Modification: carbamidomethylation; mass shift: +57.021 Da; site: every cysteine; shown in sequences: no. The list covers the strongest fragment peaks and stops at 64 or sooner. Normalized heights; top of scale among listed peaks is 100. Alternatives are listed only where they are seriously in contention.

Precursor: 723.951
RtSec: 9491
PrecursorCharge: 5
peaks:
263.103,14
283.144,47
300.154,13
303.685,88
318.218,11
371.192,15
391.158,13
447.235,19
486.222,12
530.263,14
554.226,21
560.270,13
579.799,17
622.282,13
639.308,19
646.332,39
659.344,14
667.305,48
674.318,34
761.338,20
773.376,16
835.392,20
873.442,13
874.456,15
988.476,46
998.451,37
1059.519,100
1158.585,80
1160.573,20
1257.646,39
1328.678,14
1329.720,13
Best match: YFGGEIPAYVENVTDFDADLAAVVADNLAQYHK, 90%
Share of listed intensity explained: 73%
Species: Streptococcus mutans
Labelled peaks:
263.103,int. DF
283.144,a2
300.154,int. GEI
371.192,int. ADLA
391.158,int. FGGE
447.235,y3
486.222,y8-NH3++
530.263,y9++
554.226,b5
560.270,int. PAYVE
579.799,y10++
639.308,a6
646.332,y5
667.305,b6
835.392,b8
873.442,y7
988.476,y8
998.451,b9
1059.519,y9
1158.585,y10
1257.646,y11
1328.678,y12

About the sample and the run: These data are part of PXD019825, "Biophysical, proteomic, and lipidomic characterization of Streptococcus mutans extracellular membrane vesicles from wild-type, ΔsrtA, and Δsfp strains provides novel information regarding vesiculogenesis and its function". The biological material was derived from Streptococcus mutans serotype C. The sample: material: cytoplasmic membrane; medium: Terleckyj defined medium; genotype: wild type. The proteins had been digested by trypsin. Spectrometer: Q Exactive HF.